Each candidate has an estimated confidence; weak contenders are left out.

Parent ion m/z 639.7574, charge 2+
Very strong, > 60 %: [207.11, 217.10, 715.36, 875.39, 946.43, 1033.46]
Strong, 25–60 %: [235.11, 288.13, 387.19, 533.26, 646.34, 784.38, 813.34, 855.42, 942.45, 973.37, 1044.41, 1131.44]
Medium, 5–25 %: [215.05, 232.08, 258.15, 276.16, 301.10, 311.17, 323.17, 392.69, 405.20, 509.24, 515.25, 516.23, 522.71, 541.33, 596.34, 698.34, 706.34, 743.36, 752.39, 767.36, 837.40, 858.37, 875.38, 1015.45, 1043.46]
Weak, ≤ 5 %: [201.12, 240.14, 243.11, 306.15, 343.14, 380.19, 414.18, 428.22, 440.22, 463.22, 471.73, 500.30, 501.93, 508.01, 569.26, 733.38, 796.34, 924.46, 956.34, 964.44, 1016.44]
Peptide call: FSAC(+57.02)S(+79.97)LQEEK
Assignment confidence: 0.99
Modifications: carbamidomethylation on C4 and phosphorylation on S5
Elemental formula: C50H80N13O22PS
Theoretical neutral mass: 1277.4999 Da
Mass error: +0.3 ppm
Explained intensity: 72%
Bonds covered: 8 of 9
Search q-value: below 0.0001
From protein: Hyccin (HYCC1, Q9BYI3)
Protein positions: 481-490
Species: Homo sapiens
Ions assigned:
m/z 207.11: a2
m/z 217.10: b2-H2O
m/z 232.08: internal AC(+57.02)
m/z 235.11: b2
m/z 258.15: y2-H2O
m/z 276.16: y2
m/z 288.13: b3-H2O
m/z 306.15: b3
m/z 387.19: y3-H2O
m/z 405.20: y3
m/z 515.25: y4-H2O
m/z 516.23: y4-NH3
m/z 522.71: y8++
m/z 533.26: y4
m/z 646.34: y5
m/z 715.36: y6-H3PO4
m/z 813.34: y6
m/z 875.39: y7-H3PO4
m/z 946.43: y8-H3PO4
m/z 956.34: y7-NH3
m/z 973.37: y7
m/z 1033.46: y9-H3PO4
m/z 1044.41: y8
m/z 1131.44: y9

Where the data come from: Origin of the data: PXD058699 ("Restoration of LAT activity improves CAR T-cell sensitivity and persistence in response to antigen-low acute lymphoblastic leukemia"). Derived from Homo sapiens. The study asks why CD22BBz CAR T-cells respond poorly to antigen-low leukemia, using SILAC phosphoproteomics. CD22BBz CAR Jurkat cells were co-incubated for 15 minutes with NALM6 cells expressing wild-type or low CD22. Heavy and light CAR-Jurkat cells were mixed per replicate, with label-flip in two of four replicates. Peptides were generated by digestion with trypsin. The mass spectrometer was Q Exactive HF-X. Charge deconvolution was applied to those fragments whose charge was readable.